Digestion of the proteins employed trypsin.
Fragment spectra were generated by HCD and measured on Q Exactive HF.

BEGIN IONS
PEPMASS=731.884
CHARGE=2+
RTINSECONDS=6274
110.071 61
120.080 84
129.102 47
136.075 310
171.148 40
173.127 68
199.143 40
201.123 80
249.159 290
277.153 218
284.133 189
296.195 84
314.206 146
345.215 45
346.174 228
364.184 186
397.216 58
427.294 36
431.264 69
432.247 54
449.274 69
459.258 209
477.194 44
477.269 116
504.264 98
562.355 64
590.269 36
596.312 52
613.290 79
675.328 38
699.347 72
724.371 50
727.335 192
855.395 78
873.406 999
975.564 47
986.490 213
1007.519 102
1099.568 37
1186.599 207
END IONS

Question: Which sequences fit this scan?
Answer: YLSLLPYTDLHQ
Reliability: confident

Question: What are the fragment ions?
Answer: 873.406 y7, 136.075 immonium Y, 249.159 a2, 346.174 b3-H2O, 277.153 b2, 986.490 y8, 459.258 b4-H2O, 1186.599 y10, 727.335 int. PYTDLH, 284.133 y2, 364.184 b3, 314.206 int. LSL, 477.269 b4, 296.195 int. LSL-H2O, 201.123 int. LS, 613.290 y5, 855.395 y7-H2O, 449.274 a4, 173.127 int. LS-CO, 110.071 immonium H, 397.216 y3, 477.194 int. PYTD, 1099.568 y9

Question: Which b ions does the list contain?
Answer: b2, b3 and b4.

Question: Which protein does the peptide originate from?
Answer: Small ribosomal subunit protein bS18 (rpsR, A0A1S2AK67, Shewanella algae), residues 64 to 75 (other genes whose proteins hold it: 1).